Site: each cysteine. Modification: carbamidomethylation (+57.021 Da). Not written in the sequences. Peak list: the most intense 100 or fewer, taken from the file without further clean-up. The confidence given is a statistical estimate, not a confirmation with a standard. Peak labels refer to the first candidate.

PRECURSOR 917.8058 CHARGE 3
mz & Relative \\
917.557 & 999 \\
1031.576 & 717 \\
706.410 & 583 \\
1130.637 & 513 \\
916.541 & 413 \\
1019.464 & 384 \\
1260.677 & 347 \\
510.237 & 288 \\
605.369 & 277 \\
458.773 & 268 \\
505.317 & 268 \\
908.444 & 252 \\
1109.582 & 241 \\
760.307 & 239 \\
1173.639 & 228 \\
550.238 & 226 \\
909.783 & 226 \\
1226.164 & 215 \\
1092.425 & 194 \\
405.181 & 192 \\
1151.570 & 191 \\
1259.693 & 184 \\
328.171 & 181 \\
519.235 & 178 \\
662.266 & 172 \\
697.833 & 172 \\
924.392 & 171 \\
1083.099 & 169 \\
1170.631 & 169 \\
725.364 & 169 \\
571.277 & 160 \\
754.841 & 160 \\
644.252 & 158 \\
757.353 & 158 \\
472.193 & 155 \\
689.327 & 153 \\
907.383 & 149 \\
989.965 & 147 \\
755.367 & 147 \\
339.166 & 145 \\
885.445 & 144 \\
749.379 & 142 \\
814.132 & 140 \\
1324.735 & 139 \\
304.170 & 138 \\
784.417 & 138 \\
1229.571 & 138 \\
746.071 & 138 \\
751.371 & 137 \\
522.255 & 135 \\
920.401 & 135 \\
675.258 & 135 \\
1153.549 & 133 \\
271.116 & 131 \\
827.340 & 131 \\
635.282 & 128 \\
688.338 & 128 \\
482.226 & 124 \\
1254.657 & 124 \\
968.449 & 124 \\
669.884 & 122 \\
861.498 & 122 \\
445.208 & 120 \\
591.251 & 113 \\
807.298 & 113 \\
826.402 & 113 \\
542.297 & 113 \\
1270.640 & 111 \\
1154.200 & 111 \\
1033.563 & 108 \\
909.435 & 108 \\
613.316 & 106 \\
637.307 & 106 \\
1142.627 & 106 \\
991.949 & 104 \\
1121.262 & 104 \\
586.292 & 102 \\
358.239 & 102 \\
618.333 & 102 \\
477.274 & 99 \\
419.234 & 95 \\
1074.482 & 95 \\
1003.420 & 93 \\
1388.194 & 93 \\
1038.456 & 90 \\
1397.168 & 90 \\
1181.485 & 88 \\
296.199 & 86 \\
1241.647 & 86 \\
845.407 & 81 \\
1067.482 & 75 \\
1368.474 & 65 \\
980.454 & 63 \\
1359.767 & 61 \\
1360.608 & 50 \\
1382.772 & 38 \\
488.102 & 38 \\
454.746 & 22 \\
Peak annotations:
m/z 605.369: y5
m/z 706.410: y6 +T
m/z 458.773: y8^2 +PI
m/z 1031.576: y9 +D
m/z 1130.637: y10 +V
m/z 1259.693: y11 +E
m/z 477.274: b4
m/z 908.444: b9
m/z 1019.464: b10-18
Ranked matches:
1) IVYTSADGTEINEVEVDPITTFPLK, 90%
Chemical formula: C124H195N27O43; Mass error: +1.9 ppm; Intensity explained: 20%; Cleavages seen: 8 of 24; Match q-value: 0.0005; Protein match: Collagen alpha-1(XIV) chain (Col14a1, Q80X19); Neutral mass: 2750.396 Da

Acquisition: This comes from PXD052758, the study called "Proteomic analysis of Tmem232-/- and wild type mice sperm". The sample was taken from Mus musculus. Sample conditions: material: sperm from caudal epididymis; time: 8 weeks old; multiplexed genotypes: Tmem232 knockout and wild type. The sample was digested using trypsin. The data come from timsTOF Pro. Multiply charged fragments may be listed at their singly charged m/z, since the data were charge-deconvoluted.